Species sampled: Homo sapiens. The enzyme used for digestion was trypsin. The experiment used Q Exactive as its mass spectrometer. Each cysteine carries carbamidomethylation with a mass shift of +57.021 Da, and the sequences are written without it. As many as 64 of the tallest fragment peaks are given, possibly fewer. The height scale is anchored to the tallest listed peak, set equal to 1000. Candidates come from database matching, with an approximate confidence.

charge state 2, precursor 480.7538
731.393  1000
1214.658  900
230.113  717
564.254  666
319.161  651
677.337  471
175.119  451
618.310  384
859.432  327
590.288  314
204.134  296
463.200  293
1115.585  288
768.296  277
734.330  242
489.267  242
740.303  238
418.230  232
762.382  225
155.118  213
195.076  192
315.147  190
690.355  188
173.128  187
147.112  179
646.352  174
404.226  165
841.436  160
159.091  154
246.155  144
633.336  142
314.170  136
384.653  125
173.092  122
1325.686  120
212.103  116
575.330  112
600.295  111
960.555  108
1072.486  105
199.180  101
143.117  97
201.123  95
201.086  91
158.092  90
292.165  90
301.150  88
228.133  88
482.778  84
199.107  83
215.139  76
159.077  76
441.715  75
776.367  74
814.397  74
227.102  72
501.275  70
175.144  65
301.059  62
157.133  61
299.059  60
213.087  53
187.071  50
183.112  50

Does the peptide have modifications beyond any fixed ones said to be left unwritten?
Yes, record deamidation on N7.

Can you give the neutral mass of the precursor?
By the relation M = (m/z − 1.00728) × 2, M is 959.493 Da.

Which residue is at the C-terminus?
Lysine, K.

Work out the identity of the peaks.
- y1, 147.112
- y2, 204.134
- b2-H2O, 212.103
- b2-NH3, 213.087
- b2, 230.113
- y3-H2O, 301.150
- int LEA, 314.170
- y3, 319.161
- y4, 418.230
- y5, 489.267
- y6-H2O, 600.295
- y6, 618.310
- y7, 731.393
- b8, 814.397
- y8-H2O, 841.436

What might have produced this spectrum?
{"TQLEAVN[Deamidated]GK": "99%"}

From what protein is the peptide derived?
Heat shock 70 kDa protein 12B (HSPA12B, Q96MM6), residues 157 to 165.